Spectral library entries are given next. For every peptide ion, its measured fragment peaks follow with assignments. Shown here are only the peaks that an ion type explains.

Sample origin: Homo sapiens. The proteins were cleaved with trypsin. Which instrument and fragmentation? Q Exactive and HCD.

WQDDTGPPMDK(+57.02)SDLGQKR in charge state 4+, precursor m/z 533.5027
298.119 : 168 = b2-17 | 301.191 : 159 = y5^2 | 344.127 : 165 = internal-PMD | 441.183 : 92 = internal-PPMD | 476.913 : 123 = y12^3
488.295 : 393 = y4 | 494.780 : 218 = y8^2 | 552.295 : 259 = y9^2 | 601.378 : 601 = y5 | 617.814 : 268 = y10^2
657.834 : 113 = y11-17^2 | 666.340 : 1000 = y11^2 | 703.262 : 117 = b6 | 714.867 : 277 = y12^2 | 716.406 : 239 = y6
731.302 : 127 = internal-PMDK(+57.02)SD | 803.437 : 607 = y7 | 988.555 : 297 = y8 | 1103.580 : 393 = y9 | 1234.622 : 126 = y10
1331.674 : 158 = y11
P(correct): 90%